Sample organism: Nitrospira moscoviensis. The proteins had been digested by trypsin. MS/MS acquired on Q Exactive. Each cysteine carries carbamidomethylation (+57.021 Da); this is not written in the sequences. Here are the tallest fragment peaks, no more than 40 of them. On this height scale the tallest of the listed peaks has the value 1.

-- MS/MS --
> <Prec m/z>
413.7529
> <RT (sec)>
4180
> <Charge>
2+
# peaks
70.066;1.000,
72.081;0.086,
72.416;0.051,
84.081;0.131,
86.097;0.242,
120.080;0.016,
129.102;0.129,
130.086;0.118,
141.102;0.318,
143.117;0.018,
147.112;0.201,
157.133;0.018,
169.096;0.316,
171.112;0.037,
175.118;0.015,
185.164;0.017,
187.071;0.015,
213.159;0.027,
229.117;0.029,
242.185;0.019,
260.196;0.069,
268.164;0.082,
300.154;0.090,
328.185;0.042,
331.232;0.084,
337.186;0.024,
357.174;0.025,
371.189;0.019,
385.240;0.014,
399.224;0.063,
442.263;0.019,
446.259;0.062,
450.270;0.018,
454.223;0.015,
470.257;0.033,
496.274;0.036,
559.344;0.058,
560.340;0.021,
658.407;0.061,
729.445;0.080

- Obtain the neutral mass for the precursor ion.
  825.491 Da = 2 × (m/z − 1.00728).

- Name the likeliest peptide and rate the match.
  PAVLDALK
Conf.: near certain

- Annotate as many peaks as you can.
  * 147.11 = y1
* 260.20 = y2
* 331.23 = y3
* 446.26 = y4
* 559.34 = y5
* 658.41 = y6
* 729.45 = y7
* 169.10 = b2
* 268.16 = b3
* 496.27 = b5
* 129.10 = y1-H2O
* 130.09 = y1-NH3
* 242.19 = y2-H2O
* 141.10 = a2
* 143.12 = internal-AV-CO
* 171.11 = internal-AV
* 185.16 = internal-VL-CO
* 187.07 = internal-DA
* 213.16 = internal-VL
* 229.12 = internal-LD
* 300.15 = internal-LDA
* 328.19 = internal-VLD
* 399.22 = internal-AVLD
* 70.07 = immonium P
* 72.08 = immonium V
* 84.08 = immonium K-NH3
* 86.10 = immonium L/I

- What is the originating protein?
  HEAT repeat domain-containing protein (NITMOv2_4500, A0A0K2GJ22), residues 292 to 299.

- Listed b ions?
  b2, b3 and b5.

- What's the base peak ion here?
  m/z 70.066 is immonium P: the immonium ion of proline.